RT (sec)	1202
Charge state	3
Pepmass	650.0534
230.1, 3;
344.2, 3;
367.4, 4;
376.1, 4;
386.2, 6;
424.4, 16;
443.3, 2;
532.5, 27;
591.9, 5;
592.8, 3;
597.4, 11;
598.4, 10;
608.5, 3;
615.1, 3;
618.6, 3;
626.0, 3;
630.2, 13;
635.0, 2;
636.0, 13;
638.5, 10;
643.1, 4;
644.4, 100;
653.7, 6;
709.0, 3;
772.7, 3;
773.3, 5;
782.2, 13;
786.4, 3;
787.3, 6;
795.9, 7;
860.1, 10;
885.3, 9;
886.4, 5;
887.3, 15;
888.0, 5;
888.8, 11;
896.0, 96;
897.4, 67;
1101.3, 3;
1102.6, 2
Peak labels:
- y2^2, 367.4
- y1, 376.1
- b1, 386.2
- y3^2, 424.4
- b5^2, 443.3
- y5^2, 532.5
- b8^2, 608.5
- b3, 643.1
- y8-H2O^2, 709.0
- y9^2, 782.2
- b5, 885.3
- b5 13C, 886.4
- b7, 1101.3
Plausible peptides: {"(+229.16)-RQELESENK(+229.16)K(+229.16)": "almost certain"}
Chemical formula: C75[13C]12H149N20[15N]3O26 | Precursor mass error: +1.3 ppm | Measured neutral mass: 1947.138 Da | Residues whose order the peaks leave open: Q2-E3, L4-E5, S6-E7

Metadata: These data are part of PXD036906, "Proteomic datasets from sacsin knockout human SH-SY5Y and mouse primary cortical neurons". The sample was sourced from Mus musculus. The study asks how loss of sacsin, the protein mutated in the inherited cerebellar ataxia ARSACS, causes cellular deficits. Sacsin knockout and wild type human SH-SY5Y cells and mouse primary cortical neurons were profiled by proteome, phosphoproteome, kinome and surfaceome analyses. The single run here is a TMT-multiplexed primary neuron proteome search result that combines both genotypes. Peptides were produced with trypsin as the protease. Precursors were fragmented using CID. Low-resolution MS/MS; allow 0.5 m/z on fragment masses.